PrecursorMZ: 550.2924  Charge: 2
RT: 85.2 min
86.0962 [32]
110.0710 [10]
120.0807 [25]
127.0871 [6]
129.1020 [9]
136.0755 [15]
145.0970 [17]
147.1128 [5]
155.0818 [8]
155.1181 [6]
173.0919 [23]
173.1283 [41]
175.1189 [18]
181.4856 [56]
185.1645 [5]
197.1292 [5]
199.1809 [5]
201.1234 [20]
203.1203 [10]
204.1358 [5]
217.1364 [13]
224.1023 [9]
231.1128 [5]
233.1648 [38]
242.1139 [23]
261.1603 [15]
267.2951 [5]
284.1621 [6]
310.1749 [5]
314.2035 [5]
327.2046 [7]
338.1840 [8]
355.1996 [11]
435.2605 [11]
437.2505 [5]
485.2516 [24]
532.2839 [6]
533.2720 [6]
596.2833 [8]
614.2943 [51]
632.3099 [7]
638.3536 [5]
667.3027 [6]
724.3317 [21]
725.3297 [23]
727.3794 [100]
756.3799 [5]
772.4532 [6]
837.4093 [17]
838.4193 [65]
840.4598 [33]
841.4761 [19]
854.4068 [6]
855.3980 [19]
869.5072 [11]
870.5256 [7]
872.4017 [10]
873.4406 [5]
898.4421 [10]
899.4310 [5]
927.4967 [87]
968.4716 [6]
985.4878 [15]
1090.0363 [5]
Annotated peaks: 175.1189 = y(1)+ +R, 338.1840 = y(2)+ +Y, 485.2516 = y(3)+ +F, 614.2943 = y(4)+ +E, 727.3794 = y(5)+ +L, 840.4598 = y(6)+ +I, 927.4967 = y(7)+ +S, 173.0919 = b(2)+ +AT, 596.2833 = y(4)-H2O+, 155.0818 = b(2)-H2O+, 242.1139 = b(3)-H2O+, 355.1996 = b(4)-H2O+, 145.0970 = a(2)+, 173.1283 = internal SI-CO, 201.1234 = internal SI, 86.0962 = imm L/I, 120.0807 = imm F, 136.0755 = imm Y
Sequences that fit:
* ATSILEFYR (99%)
Molecular formula: C51H78N12O15 | Precursor mass error: -0.6 ppm | Explained intensity: 51% | Backbone bonds with an ion: 7 of 8 | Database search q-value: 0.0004 | Protein's organism: Homo sapiens

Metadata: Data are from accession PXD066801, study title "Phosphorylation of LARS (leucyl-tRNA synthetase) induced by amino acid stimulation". The sample material stems from Homo sapiens. The study asks which post-translational modifications leucyl-tRNA synthetase (LARS) acquires when cells are stimulated with amino acids, linked to its lysosomal, mTORC1-activating role. FLAG-tagged LARS expressed in HEK293T cells was affinity-purified after 24 h amino acid starvation or after 1 h amino acid restimulation, and the LARS gel band was analysed for phosphorylation. Sample conditions: strain: HEK293T; material: cells; genotype: overexpression of FLAG-tagged LARS; extract: anti-FLAG affinity purification, in-gel digest of LARS band. The protease used was trypsin. The instrument was Orbitrap Eclipse.